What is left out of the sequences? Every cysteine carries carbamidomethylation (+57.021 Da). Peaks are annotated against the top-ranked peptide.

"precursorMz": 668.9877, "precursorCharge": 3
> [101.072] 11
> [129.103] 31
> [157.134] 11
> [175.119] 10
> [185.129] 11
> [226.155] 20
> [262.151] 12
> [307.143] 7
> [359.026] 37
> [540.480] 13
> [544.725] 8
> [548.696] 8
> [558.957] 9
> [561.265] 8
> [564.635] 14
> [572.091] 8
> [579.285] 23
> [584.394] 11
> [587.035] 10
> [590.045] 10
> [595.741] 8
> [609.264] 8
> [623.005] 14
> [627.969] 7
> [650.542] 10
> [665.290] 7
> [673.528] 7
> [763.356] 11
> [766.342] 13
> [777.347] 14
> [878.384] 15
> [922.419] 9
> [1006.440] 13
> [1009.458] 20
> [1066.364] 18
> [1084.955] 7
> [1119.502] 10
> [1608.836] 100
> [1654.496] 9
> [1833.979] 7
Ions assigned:
y1 +R 175.12
y4 +EQE 561.27
y6 +TT 763.36
y7 +D 878.38
y8 +Q 1006.44
b2 +LA 185.13
a2 157.13
immonium Q 101.07
Peptide: LATEKEQAQQDTTEQER, probability 90%
Monoisotopic mass: 2003.9396 Da
Bond coverage: 6 of 16
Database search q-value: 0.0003
Protein: Chaperone protein DNAJ, putative (Tb10.61.1940, Q388D1)
Protein positions: 279-295
Species: Trypanosoma brucei

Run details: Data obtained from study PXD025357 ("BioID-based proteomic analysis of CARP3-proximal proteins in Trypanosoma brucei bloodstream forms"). Organism of origin: Trypanosoma brucei. Sample conditions: material: cells; time: bloodstream form. Peptides were produced with trypsin as the protease. Acquired on Q Exactive. Multiply charged fragments may be listed at their singly charged m/z, since the data were charge-deconvoluted.